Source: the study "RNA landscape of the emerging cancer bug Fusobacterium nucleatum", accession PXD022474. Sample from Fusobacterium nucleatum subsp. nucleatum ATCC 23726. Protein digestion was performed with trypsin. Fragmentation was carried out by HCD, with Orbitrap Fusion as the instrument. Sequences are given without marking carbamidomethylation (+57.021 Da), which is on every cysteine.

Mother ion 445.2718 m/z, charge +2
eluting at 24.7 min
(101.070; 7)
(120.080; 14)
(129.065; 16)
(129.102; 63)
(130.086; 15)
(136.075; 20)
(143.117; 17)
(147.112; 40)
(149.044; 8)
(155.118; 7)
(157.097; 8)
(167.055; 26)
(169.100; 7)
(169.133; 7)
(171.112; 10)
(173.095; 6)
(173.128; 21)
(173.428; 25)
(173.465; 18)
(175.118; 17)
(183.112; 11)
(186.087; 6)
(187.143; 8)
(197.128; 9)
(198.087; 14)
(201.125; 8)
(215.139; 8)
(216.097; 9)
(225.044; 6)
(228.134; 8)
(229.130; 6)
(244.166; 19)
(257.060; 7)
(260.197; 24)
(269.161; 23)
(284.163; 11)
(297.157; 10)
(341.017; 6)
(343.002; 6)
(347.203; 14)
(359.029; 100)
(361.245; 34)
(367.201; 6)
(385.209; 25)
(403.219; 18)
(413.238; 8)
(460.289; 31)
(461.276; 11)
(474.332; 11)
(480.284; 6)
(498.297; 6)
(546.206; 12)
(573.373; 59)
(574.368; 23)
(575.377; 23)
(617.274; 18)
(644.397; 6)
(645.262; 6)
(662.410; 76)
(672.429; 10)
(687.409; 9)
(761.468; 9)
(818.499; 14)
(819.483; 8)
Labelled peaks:
101.070 a2
129.065 b2
129.102 y1-H2O
130.086 y1-NH3
147.112 y1
228.134 b3
260.197 y2
297.157 b4-H2O
361.245 y3
403.219 int STIT
474.332 y4
575.377 y5
644.397 y6-H2O
662.410 y6
818.499 y8
Likeliest peptide: AGVSTITLK
ID confidence: confident, 99%
PTMs: none | Calculated mass: 888.5280 Da | Backbone bonds with an ion: 8 of 8 | Species: Fusobacterium nucleatum | Precursor neutral mass: 888.529 Da | Order not fixed by the main ion series: none